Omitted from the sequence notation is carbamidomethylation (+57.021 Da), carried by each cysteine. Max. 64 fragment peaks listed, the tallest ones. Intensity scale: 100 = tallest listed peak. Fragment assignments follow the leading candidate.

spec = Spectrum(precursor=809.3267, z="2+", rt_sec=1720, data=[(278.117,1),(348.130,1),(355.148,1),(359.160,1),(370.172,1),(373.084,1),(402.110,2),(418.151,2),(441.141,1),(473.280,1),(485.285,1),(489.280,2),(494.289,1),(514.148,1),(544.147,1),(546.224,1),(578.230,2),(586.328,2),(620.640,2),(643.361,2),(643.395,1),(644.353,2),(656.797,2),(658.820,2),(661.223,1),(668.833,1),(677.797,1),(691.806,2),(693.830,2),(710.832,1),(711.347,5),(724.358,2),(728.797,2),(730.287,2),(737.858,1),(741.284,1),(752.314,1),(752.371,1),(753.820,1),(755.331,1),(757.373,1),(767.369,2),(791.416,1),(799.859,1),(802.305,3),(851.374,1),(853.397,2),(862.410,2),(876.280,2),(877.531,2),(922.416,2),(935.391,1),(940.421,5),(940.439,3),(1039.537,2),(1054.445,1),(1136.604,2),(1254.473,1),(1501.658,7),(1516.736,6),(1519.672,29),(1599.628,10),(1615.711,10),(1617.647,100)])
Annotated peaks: y5 (489.280); y6 +P (586.328); y7 +G (643.361); b3 +HIS[+79.9663] (418.151); b5 +EN (661.223); y10-NH3 (1054.445); y13-H3PO4^2 (691.806); p (1617.647)
Proposed peptide: HIS[+79.9663]ENS[+79.9663]FGPSGGLR
Match probability: 0.90
Chemical formula: C62H98N20O27P2; Monoisotopic mass: 1616.6386 Da; Mass error: +0.2 ppm; Bonds covered: 5 of 13; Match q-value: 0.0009; Protein: Tyrosine-protein phosphatase non-receptor type 13 (PTPN13, Q12923); Position in protein: 1227-1240; Species: Homo sapiens; Stretches of unproven order: H1-S3, E4-N5, S6-F7, S10-R14

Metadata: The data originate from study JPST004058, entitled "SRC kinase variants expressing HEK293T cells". organism=Homo sapiens. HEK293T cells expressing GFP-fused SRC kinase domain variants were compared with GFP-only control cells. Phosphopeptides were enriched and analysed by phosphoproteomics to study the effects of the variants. Sample conditions: strain: HEK293T; material: cell lysate; extract: TiO2 phosphopeptide enrichment. The protease here was trypsin.